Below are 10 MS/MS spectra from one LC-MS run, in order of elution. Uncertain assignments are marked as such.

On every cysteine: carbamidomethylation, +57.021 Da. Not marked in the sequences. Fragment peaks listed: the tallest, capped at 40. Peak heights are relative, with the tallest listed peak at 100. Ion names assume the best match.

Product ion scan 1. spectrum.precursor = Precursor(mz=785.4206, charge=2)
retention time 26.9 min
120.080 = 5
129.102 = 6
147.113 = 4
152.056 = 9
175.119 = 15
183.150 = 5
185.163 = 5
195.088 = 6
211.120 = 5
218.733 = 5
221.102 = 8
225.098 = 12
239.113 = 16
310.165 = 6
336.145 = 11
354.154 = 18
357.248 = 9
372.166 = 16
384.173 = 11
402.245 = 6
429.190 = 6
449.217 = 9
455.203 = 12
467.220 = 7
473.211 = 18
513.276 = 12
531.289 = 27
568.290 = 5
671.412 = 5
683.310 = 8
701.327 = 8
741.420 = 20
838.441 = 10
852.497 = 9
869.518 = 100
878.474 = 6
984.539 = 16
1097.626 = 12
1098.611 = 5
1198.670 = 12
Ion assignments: 147.113 y1+; 357.248 y3+; 671.412 y6+; 869.518 y8+; 984.539 y9+; 1097.626 y10+; 1198.670 y11+; 372.166 b3+; 473.211 b4+; 701.327 b6+; 129.102 y1-H2O+; 852.497 y8-NH3+; 354.154 b3-H2O+; 455.203 b4-H2O+; 568.290 b5-H2O+; 683.310 b6-H2O+; 211.120 internal-HT-CO; 221.102 internal-HT-H2O; 225.098 internal-SH; 239.113 internal-HT; 467.220 internal-HTID; 513.276 internal-PTTGR; 120.080 immonium F
Assignment: FSHTIDPTTGRPIK (firm)
Molecular formula: C70H112N20O21; Monoisotopic mass: 1568.8311 Da; Error: -2.8 ppm

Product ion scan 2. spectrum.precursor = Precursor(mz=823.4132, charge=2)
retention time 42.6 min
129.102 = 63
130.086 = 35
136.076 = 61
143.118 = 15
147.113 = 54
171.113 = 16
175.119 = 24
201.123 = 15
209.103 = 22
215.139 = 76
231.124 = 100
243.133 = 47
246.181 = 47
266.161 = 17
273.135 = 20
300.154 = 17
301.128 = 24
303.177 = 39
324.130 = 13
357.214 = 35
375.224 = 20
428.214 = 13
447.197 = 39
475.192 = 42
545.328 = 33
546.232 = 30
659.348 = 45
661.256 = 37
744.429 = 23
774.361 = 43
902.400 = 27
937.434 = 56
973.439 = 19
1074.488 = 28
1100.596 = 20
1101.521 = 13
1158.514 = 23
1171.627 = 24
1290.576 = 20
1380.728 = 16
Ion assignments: 147.113 y1+; 246.181 y2+; 375.224 y3+; 545.328 y5+; 744.429 y7+; 1100.596 y10+; 1171.627 y11+; 475.192 b4+; 546.232 b5+; 661.256 b6+; 902.400 b8+; 973.439 b9+; 1158.514 b11+; 129.102 y1-H2O+; 130.086 y1-NH3+; 357.214 y3-H2O+; 447.197 a4+; 143.118 internal-GI-CO; 171.113 internal-GI; 209.103 internal-HA; 215.139 internal-IE-CO; 243.133 internal-IE; 273.135 internal-YH-CO; 300.154 internal-ADL; 301.128 internal-YH; 324.130 internal-HAD; 428.214 internal-ADLQ; 136.076 immonium Y
Assignment: SSYHADLQAQGIEVK (firm)
Molecular formula: C71H112N20O25; Monoisotopic mass: 1644.8107 Da; Error: +0.7 ppm

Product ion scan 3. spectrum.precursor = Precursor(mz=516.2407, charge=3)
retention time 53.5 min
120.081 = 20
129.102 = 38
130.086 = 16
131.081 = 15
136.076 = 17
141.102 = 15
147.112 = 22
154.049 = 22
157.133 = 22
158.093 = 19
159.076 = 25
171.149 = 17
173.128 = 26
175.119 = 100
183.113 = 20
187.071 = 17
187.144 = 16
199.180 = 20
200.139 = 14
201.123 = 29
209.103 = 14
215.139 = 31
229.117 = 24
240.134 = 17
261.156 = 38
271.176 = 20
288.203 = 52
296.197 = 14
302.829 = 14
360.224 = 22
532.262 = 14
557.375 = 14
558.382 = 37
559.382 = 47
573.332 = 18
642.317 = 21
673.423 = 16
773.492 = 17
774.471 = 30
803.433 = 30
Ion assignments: 147.112 y1+; 642.317 y6+; 129.102 y1-H2O+; 130.086 y1-NH3+
Assignment: SM(ox)DALEELTGHAEK (tentative)

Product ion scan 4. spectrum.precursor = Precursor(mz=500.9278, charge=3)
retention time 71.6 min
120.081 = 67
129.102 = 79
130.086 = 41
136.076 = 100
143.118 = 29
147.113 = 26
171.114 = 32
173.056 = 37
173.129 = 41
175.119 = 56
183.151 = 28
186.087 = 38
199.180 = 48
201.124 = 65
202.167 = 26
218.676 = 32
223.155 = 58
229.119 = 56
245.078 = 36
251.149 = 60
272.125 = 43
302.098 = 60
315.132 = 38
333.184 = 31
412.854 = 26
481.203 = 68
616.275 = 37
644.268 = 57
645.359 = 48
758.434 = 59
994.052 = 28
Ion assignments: 147.113 y1+; 645.359 y6+; 758.434 y7+; 251.149 b2+; 481.203 b4+; 644.268 b5+; 129.102 y1-H2O+; 130.086 y1-NH3+; 201.124 y2-NH3+; 223.155 a2+; 616.275 a5+; 143.118 internal-IG-CO; 171.114 internal-IG; 186.087 internal-GQ; 229.119 internal-LD; 136.076 immonium Y
Assignment: HLDDYVIGQELAK (firm)
Molecular formula: C67H105N17O22; Monoisotopic mass: 1499.7620 Da; Error: -0.3 ppm

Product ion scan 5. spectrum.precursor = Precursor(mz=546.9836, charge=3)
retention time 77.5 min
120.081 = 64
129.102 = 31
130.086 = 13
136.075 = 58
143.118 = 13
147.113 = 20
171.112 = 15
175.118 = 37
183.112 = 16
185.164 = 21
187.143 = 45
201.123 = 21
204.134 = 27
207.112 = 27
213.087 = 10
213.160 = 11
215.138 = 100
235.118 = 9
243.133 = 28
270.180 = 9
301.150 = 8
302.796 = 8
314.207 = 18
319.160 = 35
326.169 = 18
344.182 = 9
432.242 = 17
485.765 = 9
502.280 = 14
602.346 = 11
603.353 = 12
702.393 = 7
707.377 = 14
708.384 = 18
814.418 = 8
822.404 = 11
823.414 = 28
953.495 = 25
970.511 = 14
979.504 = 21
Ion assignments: 175.118 y1+; 502.280 y4+; 485.765 y8++; 243.133 b2+; 344.182 b3+; 953.495 y8-NH3+; 326.169 b3-H2O+; 215.138 a2+; 314.207 internal-TIV
Assignment: LETIVIPTNRPMVR (good)
Molecular formula: C72H127N21O20S; Monoisotopic mass: 1637.9287 Da; Error: +0.2 ppm

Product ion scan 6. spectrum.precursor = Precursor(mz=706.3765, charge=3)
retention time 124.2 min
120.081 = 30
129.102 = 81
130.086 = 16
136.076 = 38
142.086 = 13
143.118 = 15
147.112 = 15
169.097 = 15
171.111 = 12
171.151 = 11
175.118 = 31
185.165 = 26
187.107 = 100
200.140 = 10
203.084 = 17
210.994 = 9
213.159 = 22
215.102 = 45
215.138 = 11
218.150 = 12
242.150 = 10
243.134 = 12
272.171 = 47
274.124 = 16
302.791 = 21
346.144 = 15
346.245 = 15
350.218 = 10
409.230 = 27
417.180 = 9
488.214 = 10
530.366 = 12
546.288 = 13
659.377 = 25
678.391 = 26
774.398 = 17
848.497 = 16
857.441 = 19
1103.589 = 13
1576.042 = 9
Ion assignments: 147.112 y1+; 218.150 y2+; 346.245 y3+; 530.366 y5+; 1103.589 y10+; 215.102 b2+; 346.144 b3+; 417.180 b4+; 488.214 b5+; 129.102 y1-H2O+; 130.086 y1-NH3+; 200.140 y2-H2O+; 187.107 a2+; 242.150 internal-AAV; 274.124 internal-MAA
Assignment: DVMAAVLADKTDDIEALKAK (good)
Molecular formula: C91H157N23O32S; Monoisotopic mass: 2116.1086 Da; Error: -0.4 ppm

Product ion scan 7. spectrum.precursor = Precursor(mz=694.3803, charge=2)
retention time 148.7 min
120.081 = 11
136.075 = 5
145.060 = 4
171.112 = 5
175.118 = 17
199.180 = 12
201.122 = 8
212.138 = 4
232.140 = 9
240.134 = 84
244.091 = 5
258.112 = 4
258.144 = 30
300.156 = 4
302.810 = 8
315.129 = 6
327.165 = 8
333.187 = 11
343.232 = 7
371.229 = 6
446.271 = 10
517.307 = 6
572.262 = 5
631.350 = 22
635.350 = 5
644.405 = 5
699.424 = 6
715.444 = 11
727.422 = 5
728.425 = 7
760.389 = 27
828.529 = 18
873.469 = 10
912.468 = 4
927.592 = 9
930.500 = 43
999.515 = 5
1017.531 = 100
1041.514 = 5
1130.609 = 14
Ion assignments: 175.118 y1+; 232.140 y2+; 333.187 y3+; 446.271 y4+; 517.307 y5+; 631.350 y6+; 760.389 y7+; 873.469 y8+; 930.500 y9+; 1017.531 y10+; 1130.609 y11+; 145.060 b2+; 258.144 b3+; 371.229 b4+; 999.515 y10-H2O+; 240.134 b3-H2O+; 343.232 a4+; 171.112 internal-GL; 201.122 internal-SL; 244.091 internal-EN; 300.156 internal-GLE; 315.129 internal-ENA
Assignment: GSLISGLENALTGR (firm)
Molecular formula: C58H102N18O21; Monoisotopic mass: 1386.7467 Da; Error: -0.5 ppm

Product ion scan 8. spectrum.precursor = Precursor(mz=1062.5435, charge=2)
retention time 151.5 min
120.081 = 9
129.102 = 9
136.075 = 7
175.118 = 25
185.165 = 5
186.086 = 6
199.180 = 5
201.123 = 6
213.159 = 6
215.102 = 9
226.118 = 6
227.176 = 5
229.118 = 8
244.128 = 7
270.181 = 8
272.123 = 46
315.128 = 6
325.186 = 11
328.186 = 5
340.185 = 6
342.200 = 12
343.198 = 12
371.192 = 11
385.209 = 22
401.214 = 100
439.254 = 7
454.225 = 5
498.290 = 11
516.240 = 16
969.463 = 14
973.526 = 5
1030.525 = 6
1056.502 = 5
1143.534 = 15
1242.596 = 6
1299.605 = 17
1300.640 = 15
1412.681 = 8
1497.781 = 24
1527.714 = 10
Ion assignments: 175.118 y1+; 401.214 y3+; 516.240 y4+; 969.463 y8+; 1056.502 y9+; 1143.534 y10+; 1242.596 y11+; 1299.605 y12+; 1527.714 y14+; 215.102 b2+; 272.123 b3+; 371.192 b4+; 244.128 a3+; 343.198 a4+; 185.165 internal-VL-CO; 199.180 internal-LL-CO; 201.123 internal-LD-CO; 213.159 internal-VL; 226.118 internal-PQ; 227.176 internal-LL; 229.118 internal-LD; 270.181 internal-GVL; 342.200 internal-LLD; 385.209 internal-DGVL
Assignment: VDGVLLDLGVSSPQLDDPER (firm)
Molecular formula: C91H150N24O34; Monoisotopic mass: 2123.0746 Da; Error: -1.0 ppm

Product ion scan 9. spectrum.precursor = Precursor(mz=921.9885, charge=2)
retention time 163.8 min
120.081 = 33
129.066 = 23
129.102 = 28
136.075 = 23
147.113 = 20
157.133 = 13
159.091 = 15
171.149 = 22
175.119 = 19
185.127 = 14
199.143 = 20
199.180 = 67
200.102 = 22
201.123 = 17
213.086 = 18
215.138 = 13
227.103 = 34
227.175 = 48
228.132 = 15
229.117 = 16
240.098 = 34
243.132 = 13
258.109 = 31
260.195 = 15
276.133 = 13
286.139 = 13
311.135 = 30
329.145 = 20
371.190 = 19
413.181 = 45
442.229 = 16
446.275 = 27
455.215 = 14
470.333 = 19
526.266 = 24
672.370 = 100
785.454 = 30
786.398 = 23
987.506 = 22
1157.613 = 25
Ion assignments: 147.113 y1+; 260.195 y2+; 446.275 y3+; 672.370 y5+; 785.454 y6+; 987.506 y8+; 1157.613 y10+; 227.175 b2+; 129.102 y1-H2O+; 199.180 a2+; 311.135 internal-EQA-H2O; 329.145 internal-EQA; 371.190 internal-LEQ; 413.181 internal-PEW; 442.229 internal-LEQA; 455.215 internal-DLPE; 526.266 internal-LPEW; 159.091 immonium W
Assignment: LLEQAMGLSDLPEWLK (firm)
Molecular formula: C84H135N19O25S; Monoisotopic mass: 1841.9597 Da; Error: +1.5 ppm

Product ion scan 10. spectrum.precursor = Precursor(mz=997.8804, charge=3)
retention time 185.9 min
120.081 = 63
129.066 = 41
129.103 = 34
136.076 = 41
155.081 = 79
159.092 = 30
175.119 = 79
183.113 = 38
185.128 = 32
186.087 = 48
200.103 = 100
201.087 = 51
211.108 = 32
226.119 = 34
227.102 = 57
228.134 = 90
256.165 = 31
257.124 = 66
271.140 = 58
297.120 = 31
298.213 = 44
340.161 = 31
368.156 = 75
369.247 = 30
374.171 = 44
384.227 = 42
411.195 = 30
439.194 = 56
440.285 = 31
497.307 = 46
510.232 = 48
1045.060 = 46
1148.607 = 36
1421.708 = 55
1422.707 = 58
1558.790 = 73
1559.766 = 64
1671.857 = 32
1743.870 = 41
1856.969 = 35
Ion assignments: 175.119 y1+; 1421.708 y12+; 1558.790 y13+; 1671.857 y14+; 129.066 b2+; 200.103 b3+; 271.140 b4+; 368.156 b5-NH3+; 439.194 b6-NH3+; 510.232 b7-NH3+; 256.165 internal-AAL; 257.124 internal-AAN; 298.213 internal-ALL; 369.247 internal-AALL; 384.227 internal-LAAQ; 120.081 immonium F; 159.092 immonium W; 1422.707 y12+ isotope
Assignment: AGAANAALLAAQILALHSADIFNALTQWR (good)
Molecular formula: C135H215N39O38; Monoisotopic mass: 2990.6090 Da; Error: +3.5 ppm

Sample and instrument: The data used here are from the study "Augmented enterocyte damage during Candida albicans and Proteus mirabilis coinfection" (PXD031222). Organisms in this study: Candida albicans and Proteus mirabilis HI4320. Experimental condition: strain: HI4320; medium: KBM cell culture medium; treatment: none (unconditioned medium); time: 5 h. Proteolysis was carried out with trypsin. Acquisition was done on Q Exactive HF.